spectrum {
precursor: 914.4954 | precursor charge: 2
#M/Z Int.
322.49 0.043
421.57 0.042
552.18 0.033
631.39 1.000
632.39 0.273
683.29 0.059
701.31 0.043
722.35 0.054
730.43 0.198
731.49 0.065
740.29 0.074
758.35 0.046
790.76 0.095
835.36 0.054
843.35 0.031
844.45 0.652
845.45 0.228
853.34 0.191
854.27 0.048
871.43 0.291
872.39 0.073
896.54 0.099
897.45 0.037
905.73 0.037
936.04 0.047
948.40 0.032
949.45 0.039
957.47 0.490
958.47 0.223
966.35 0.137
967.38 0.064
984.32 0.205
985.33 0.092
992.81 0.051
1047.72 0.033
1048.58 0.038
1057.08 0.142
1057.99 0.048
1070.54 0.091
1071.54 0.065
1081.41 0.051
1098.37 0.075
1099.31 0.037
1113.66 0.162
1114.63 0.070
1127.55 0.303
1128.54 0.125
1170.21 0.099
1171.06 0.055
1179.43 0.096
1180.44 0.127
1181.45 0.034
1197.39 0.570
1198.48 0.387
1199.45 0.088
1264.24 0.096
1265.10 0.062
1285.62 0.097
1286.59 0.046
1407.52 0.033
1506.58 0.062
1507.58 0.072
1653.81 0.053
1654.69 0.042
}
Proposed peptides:
1) TFYMSAGLINVPIVFR	0.99
Mods: none; Molecular formula: C87H134N20O21S; Monoisotopic mass: 1826.9753 Da; Precursor mass error: +0.5 ppm; Share of listed intensity explained: 78%; Bond coverage: 11 of 15; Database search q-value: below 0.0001; Order not fixed by the main ion series: T1-F2, Y3-M4, S5-A6, P12-I13
Ions assigned: 631.39: y5, 632.39: y5 iso1, 683.29: b6-H2O, 701.31: b6, 730.43: y6, 731.49: y6 iso1, 740.29: b7-H2O, 758.35: b7, 790.76: y14++, 843.35: a8, 844.45: y7, 845.45: y7 iso1, 853.34: b8-H2O, 854.27: b8-H2O iso1, 871.43: b8, 872.39: b8 iso1, 957.47: y8, 958.47: y8 iso1, 966.35: b9-H2O, 967.38: b9-H2O iso1, 984.32: b9, 985.33: b9 iso1, 1070.54: y9, 1071.54: y9 iso1, 1081.41: b10-NH3, 1098.37: b10, 1099.31: b10 iso1, 1127.55: y10, 1128.54: y10 iso1, 1179.43: b11-H2O, 1180.44: b11-NH3, 1181.45: b11-NH3 iso1, 1197.39: b11, 1285.62: y12, 1286.59: y12 iso1, 1407.52: b13, 1506.58: b14, 1507.58: b14 iso1, 1653.81: b15, 1654.69: b15 iso1

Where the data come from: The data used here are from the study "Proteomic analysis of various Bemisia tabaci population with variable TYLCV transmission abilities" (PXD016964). Taxonomy: Bemisia tabaci. Sample details: material: whole adult insects; medium: cotton seedlings. The protease used was trypsin. Instrument: LTQ Orbitrap Velos. Fragment masses are of low resolution, good to about 0.5 m/z.